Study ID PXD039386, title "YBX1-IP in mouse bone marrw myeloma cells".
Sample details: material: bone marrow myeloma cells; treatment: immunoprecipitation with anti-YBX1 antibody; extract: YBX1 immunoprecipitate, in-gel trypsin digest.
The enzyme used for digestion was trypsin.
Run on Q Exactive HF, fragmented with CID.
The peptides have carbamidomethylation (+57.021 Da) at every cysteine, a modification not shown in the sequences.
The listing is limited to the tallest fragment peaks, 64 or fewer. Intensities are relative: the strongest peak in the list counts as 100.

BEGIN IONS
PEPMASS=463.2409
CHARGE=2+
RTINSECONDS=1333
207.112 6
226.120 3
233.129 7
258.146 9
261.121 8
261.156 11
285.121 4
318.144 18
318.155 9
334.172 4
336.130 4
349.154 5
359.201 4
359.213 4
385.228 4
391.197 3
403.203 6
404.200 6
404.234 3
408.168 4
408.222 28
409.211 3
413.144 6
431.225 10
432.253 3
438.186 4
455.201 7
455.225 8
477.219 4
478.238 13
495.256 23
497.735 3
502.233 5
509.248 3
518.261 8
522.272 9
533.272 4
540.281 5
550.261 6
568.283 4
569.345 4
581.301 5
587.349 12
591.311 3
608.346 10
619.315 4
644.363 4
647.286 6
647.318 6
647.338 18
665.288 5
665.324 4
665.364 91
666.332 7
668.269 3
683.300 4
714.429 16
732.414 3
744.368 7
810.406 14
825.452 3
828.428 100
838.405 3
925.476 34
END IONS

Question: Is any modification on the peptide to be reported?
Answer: No reportable modification.

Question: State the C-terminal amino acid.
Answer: Residue: lysine (K).

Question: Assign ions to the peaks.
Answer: y2 +NK 261.156; y3 +F 408.222; y4 +S 495.256; y5 +L 608.346; y6 +G 665.364; y7 +Y 828.428; b2 +PY 261.121; b3 +G 318.144; b4 +L 431.225; b5 +S 518.261; b6 +F 665.324; y3-NH3 391.197; y4-NH3 478.238; y5-NH3 591.311; y6-H2O 647.338; y7-H2O 810.406; b6-H2O 647.318; a2 233.129; prec 925.476; int(GLS) 258.146

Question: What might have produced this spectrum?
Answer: PYGLSFNK
Estimated probability: 99%

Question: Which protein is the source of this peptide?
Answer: Tight junction protein 1 (Tjp1, P39447), residues 532 to 539.

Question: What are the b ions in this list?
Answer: b2, b3, b4, b5 and b6.